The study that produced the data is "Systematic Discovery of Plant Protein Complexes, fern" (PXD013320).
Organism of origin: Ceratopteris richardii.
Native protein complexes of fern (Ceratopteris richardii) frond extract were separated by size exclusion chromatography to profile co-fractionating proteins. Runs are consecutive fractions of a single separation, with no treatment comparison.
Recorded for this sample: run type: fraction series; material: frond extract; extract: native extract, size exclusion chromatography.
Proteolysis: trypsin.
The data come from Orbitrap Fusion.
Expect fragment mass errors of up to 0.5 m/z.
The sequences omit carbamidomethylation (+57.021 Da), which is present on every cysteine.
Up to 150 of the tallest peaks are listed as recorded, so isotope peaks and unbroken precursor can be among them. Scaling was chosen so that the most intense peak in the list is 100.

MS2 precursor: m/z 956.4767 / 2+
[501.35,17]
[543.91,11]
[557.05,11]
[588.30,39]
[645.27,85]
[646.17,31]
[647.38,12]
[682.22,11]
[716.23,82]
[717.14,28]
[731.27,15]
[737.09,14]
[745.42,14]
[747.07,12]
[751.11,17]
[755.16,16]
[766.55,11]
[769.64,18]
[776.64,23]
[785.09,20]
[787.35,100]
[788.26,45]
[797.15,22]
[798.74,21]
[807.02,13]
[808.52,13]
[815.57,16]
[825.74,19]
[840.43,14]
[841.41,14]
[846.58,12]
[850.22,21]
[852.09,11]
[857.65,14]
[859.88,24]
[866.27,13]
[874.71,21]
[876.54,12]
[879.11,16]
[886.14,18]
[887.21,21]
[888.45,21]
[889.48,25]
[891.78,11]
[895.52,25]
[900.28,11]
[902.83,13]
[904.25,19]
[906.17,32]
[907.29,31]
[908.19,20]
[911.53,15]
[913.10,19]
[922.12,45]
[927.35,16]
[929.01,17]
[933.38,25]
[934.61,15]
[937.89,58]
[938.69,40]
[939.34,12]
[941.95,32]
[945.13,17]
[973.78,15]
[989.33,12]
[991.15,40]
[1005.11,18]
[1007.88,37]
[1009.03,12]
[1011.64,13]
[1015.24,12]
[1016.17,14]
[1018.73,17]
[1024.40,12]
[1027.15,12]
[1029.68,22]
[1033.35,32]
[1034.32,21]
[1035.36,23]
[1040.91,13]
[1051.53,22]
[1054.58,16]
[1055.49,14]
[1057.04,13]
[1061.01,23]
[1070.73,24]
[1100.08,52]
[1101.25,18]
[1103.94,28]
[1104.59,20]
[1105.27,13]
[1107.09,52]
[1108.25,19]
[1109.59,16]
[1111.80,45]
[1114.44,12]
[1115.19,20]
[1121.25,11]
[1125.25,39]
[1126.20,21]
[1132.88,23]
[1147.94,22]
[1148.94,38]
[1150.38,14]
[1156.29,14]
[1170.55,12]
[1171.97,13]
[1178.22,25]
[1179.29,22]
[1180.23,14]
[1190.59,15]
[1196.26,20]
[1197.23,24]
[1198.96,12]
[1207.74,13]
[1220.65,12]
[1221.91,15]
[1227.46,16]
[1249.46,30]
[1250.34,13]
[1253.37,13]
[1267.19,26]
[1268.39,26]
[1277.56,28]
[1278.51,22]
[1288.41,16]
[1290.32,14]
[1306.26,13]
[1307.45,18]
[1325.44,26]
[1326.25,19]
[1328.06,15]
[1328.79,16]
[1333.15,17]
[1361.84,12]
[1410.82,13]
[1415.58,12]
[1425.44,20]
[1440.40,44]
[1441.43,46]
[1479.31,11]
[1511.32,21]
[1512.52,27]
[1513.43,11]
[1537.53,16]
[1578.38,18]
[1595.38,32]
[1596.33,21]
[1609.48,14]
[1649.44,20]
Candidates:
1. AETVAYEDFVAAGSLAAAR (very strong)
Elemental formula: C84H130N22O29
Monoisotopic mass: 1910.9374 Da
Share of listed intensity explained: 23%
Bond coverage: 8 of 18
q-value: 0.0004
Protein match: Obg-like ATPase 1 (KP509_01G119900, A0A8T2VGW4)
Residues: 399-417
Taxon: Ceratopteris richardii
Stretches of unproven order: A1-A5, E7-D8, F9-V10, L15-R19
Assigned peaks:
- 501.35: y5
- 588.30: y6
- 645.27: y7
- 716.23: y8
- 787.35: y9
- 1033.35: y11
- 1277.56: y13
- 1440.40: y14
- 879.11: b8
- 1125.25: b10
- 1249.46: b12-H2O
- 646.17: y7 isotope
- 717.14: y8 isotope
- 788.26: y9 isotope
- 1034.32: y11 isotope
- 1126.20: b10 isotope
- 1250.34: b12-H2O isotope
- 1278.51: y13 isotope
- 1441.43: y14 isotope